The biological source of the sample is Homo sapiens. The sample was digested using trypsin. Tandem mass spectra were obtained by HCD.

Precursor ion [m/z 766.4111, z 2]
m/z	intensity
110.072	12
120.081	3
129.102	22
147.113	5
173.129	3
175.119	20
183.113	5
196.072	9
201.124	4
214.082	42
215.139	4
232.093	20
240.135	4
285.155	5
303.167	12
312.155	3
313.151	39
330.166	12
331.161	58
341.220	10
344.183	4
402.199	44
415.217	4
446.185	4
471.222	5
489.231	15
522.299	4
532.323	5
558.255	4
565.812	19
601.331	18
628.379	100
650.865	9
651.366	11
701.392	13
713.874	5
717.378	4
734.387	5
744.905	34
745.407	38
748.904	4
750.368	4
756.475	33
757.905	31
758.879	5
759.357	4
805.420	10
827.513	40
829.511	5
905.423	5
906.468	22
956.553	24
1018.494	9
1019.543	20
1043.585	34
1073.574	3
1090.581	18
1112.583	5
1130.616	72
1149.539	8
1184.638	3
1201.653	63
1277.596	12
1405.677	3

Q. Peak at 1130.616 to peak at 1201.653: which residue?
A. That is a gap of 71.037, so it matches alanine (A) (residue mass 71.037).

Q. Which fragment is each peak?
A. 173.129 (int. TV-CO) | 175.119 (y1) | 183.113 (int. TV-H2O) | 201.124 (int. TV) | 214.082 (b2-H2O) | 215.139 (int. TI) | 232.093 (b2) | 240.135 (int. PAA) | 303.167 (a3) | 313.151 (b3-H2O) | 331.161 (b3) | 402.199 (b4) | 471.222 (b5-H2O) | 489.231 (b5) | 522.299 (y10++) | 558.255 (b6-H2O) | 565.812 (y11++) | 601.331 (y12++) | 628.379 (y6) | 650.865 (y13++) | 651.366 (y13++ iso1) | 701.392 (y14++) | 756.475 (y7) | 827.513 (y8) | 956.553 (y9) | 1043.585 (y10) | 1130.616 (y11) | 1184.638 (y12-NH3) | 1201.653 (y12)

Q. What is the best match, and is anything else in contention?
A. (carb)-STVASSEAKPAATIR
Confidence: confident